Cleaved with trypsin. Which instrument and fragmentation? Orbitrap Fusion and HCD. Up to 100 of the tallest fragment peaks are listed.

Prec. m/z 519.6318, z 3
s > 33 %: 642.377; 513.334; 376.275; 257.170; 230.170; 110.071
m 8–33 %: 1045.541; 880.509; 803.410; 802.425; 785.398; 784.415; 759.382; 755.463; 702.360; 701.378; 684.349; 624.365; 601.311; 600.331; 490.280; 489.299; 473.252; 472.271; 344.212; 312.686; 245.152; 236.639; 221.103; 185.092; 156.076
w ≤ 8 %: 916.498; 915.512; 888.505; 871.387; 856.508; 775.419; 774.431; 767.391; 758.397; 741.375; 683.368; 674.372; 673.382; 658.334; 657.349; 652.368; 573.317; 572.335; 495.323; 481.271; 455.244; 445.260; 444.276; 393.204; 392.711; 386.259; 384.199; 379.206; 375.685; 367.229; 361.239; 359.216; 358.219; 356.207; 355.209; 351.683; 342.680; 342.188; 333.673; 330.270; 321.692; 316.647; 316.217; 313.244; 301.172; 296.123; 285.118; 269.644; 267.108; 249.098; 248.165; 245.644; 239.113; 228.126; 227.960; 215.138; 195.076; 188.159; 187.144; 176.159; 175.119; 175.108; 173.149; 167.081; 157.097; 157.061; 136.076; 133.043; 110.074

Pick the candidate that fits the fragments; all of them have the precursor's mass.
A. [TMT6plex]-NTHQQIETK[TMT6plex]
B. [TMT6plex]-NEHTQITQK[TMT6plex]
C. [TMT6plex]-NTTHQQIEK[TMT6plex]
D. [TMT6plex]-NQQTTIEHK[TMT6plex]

[TMT6plex]-NQQTTIEHK[TMT6plex] (D).

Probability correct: 0.99
What each peak is: 376.275 -> y1 | 513.334 -> y2 | 257.170 -> y2(2+) | 642.377 -> y3 | 321.692 -> y3(2+) | 755.463 -> y4 | 856.508 -> y5 | 344.212 -> b1 | 472.271 -> b2 | 600.331 -> b3 | 701.378 -> b4 | 802.425 -> b5 | 915.512 -> b6 | 495.323 -> y2-18 | 624.365 -> y3-18 | 312.686 -> y3-18(2+) | 455.244 -> b2-17 | 683.368 -> b4-18 | 684.349 -> b4-17 | 784.415 -> b5-18 | 785.398 -> b5-17 | 316.217 -> a1 | 444.276 -> a2 | 572.335 -> a3 | 673.382 -> a4 | 774.431 -> a5 | 187.144 -> internal TI-28 | 215.138 -> internal TI | 239.113 -> internal EH-28 | 249.098 -> internal EH-18 | 267.108 -> internal EH | 110.071 -> immonium H | 230.170 -> whole tag